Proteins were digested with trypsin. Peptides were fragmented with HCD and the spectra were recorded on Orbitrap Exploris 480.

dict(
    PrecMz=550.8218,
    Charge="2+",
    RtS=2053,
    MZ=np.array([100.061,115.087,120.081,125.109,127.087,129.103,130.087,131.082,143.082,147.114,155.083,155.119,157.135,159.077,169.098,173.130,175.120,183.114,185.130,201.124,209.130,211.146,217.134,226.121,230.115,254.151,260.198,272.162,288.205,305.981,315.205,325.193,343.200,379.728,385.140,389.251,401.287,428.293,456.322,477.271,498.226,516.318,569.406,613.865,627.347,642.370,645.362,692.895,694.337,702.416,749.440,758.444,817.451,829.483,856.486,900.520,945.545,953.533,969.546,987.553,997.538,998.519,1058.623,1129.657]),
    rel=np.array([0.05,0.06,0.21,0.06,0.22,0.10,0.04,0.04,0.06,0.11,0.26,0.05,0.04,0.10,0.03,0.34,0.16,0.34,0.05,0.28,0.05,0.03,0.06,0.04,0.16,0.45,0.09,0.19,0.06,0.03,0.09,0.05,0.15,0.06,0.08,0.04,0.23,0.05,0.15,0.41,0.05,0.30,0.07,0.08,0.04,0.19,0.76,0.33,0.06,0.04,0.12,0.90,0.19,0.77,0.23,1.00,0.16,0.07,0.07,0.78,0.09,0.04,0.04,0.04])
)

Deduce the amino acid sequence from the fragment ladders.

The precursor at m/z 550.8218 with charge 2+ has a neutral mass of 1099.629 Da.

y ions read from the C-terminal end; the starting point is water plus a proton (19.018):
y1 175.120: +156.102 = R
y2 288.205: +113.085 = L/I
y3 401.287: +113.082 = L/I
y4 516.318: +115.031 = D
y5 645.362: +129.044 = E
y6 758.444: +113.082 = L/I
y7 829.483: +71.039 = A
y8 900.520: +71.037 = A
y9 987.553: +87.033 = S
Remainder from the last y ion to MH+: 113.08 = L/I

Start at 1.007 (a proton) and follow the b series from the N-terminus:
b2 201.124: +200.117 = tentatively L/I + S, or T + V, order unknown
b3 272.162: +71.038 = A
b4 343.200: +71.038 = A

The peptide in the match is LSAALEDILR, at 1099.624 Da by calculation. The steps do not tell L from I, so the letters chosen there are not shown by the ladders.

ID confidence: 0.99
Peak labels: 175.12 y1; 288.21 y2; 401.29 y3; 516.32 y4; 645.36 y5; 758.44 y6; 379.73 y6^2+; 829.48 y7; 900.52 y8; 987.55 y9; 201.12 b2; 272.16 b3; 343.20 b4; 627.35 y5-H2O; 969.55 y9-H2O; 183.11 b2-H2O; 254.15 b3-H2O; 325.19 b4-H2O; 173.13 a2; 315.21 a4; 115.09 AA-CO internal; 131.08 SA-CO internal; 143.08 AA internal; 157.14 AL-CO internal; 159.08 SA internal; 185.13 AL internal; 230.12 SAA internal
Probably mixed in: GPLTGPAIKDALETLR [z=3] - 155.08 b2; 389.25 y3; 702.42 y6; 817.45 y7; 945.55 y8; 1058.62 y9; 1129.66 y10